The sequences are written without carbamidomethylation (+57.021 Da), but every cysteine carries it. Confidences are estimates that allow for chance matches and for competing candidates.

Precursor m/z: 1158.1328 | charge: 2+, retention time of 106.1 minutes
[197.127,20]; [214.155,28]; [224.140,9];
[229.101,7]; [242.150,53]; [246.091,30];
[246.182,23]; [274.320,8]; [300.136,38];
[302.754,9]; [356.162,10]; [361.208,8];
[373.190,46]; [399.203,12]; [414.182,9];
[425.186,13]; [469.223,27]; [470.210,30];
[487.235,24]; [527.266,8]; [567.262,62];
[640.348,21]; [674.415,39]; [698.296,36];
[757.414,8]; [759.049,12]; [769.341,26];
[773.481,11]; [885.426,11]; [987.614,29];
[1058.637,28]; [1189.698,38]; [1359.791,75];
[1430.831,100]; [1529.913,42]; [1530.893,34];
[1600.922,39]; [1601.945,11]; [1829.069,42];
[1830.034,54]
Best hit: QLMNPMAVAGLMATLVSLLDVK, probability 0.99
Molecular formula: C102H179N25O29S3
Error: +2.1 ppm
Cleavages seen: 14 of 21
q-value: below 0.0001
Source protein: 26S proteasome non-ATPase regulatory subunit 2 (Rpn1, Q9VW54)
Residues: 797-818
Species: Drosophila melanogaster
What each peak is: 246.182 -> y2 +VK; 361.208 -> y3 +D; 674.415 -> y6 +SLL; 773.481 -> y7 +V; 987.614 -> y9 +TL; 1058.637 -> y10 +A; 1189.698 -> y11 +M; 1359.791 -> y13 +GL; 1430.831 -> y14 +A; 1529.913 -> y15 +V; 1600.922 -> y16 +A; 242.150 -> b2 +QL; 373.190 -> b3 +M; 487.235 -> b4 +N; 885.426 -> b8; 224.140 -> b2-H2O; 356.162 -> b3-NH3; 469.223 -> b4-H2O; 470.210 -> b4-NH3; 567.262 -> b5-NH3; 698.296 -> b6-NH3; 769.341 -> b7-NH3; 214.155 -> a2; 229.101 -> internal-PM; 246.091 -> internal-MN; 300.136 -> internal-PMA; 399.203 -> internal-PMAV; 414.182 -> internal-NPMA; 527.266 -> internal-PMAVAG

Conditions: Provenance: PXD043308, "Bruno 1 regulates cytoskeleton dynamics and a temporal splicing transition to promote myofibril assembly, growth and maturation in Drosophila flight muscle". This sample is of Drosophila melanogaster origin. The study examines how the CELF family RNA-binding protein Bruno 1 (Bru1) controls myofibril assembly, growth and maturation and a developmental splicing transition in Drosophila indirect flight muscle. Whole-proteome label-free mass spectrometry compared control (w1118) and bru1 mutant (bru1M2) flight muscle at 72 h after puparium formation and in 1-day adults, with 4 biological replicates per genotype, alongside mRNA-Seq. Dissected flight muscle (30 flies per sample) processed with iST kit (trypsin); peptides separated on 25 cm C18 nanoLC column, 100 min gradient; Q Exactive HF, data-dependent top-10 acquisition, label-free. Recorded for this sample: material: flight muscle. The peptides come from proteins digested with trypsin. The fragmentation method was HCD, and the measurements were made on Q Exactive HF.